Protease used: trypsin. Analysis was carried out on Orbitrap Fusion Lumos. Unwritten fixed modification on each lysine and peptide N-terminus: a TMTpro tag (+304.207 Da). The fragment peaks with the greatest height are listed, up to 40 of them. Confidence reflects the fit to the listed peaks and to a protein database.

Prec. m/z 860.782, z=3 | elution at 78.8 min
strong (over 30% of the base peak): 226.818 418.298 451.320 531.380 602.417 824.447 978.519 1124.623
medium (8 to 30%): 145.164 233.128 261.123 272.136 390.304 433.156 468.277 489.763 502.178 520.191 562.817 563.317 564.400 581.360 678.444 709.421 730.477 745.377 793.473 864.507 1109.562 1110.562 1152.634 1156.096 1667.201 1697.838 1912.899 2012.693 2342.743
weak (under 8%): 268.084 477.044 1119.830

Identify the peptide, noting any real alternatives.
{"YLQDPGMM(+15.99)SIPYADNLK": "95%"}

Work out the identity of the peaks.
internal PY-CO = 233.128; internal PY = 261.123; internal PGMM(+15.99) = 433.156; y1 = 451.320; b1 = 468.277; internal PGMM(+15.99)S = 520.191; y7(2+) = 562.817; y2 = 564.400; b2 = 581.360; y3 = 678.444; b3 = 709.421; y4 = 793.473; b4 = 824.447; y5 = 864.507; b6 = 978.519; b7 = 1109.562; y7 = 1124.623

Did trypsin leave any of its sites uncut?
No missed sites.

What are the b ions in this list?
b1, b2, b3, b4, b6 and b7.